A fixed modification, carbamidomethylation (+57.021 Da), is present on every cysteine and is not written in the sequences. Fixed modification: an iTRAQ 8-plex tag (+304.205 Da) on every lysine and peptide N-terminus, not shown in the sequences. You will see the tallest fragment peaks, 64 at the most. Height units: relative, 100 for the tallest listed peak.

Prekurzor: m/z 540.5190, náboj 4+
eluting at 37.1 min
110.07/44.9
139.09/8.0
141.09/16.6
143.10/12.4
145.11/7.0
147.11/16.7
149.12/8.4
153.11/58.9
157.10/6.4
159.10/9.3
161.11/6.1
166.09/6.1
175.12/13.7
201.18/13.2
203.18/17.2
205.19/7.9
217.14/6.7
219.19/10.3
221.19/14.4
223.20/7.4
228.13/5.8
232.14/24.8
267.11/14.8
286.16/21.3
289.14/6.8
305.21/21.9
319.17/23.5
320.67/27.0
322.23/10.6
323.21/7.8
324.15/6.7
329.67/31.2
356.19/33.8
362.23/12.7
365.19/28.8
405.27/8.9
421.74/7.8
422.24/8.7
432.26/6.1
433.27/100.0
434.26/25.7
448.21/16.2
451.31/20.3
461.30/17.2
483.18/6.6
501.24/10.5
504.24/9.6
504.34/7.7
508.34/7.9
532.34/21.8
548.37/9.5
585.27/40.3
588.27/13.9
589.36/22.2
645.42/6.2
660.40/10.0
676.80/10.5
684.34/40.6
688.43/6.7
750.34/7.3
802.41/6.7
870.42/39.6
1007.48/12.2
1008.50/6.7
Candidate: QVQFSEEHWVHESGR (0.99)
Formula: C88[13C]7H139N28[15N]O29; Calculated monoisotopic mass: 2158.0499 Da; Mass error: -1.4 ppm; Intensity explained: 33%; Cleavages seen: 11 of 14; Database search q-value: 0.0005
Annotation: H immonium = 110.07; y1+ = 175.12; int. VQ = 228.13; y2+ = 232.14; int. EH = 267.11; y3+ = 319.17; int. HW = 324.15; a1+ = 405.27; y4+ = 448.21; int. SEEH = 483.18; y8++ = 504.24; b2+ = 532.34; y5+ = 585.27; b3+ = 660.40; y11++ = 676.80; y6+ = 684.34; y12++ = 750.34; y7+ = 870.42; y8+ = 1007.48

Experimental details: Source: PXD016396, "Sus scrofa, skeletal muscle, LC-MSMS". In terms of species, the sample is from Sus scrofa domesticus. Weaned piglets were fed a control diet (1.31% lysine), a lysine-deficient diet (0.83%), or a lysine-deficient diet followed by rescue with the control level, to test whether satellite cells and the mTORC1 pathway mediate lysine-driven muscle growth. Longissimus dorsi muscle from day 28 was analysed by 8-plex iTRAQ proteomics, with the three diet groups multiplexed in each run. Conditions of this sample: run type: fraction series; strain: Duroc x Landrace x Large White crossbred; material: longissimus dorsi skeletal muscle; multiplexed diets: control (1.31% lysine), lysine deficiency (0.83% lysine), lysine rescue, pooled reference; fraction: 10. The proteins were cleaved with trypsin. MS2 spectra: HCD, acquired on Orbitrap Fusion.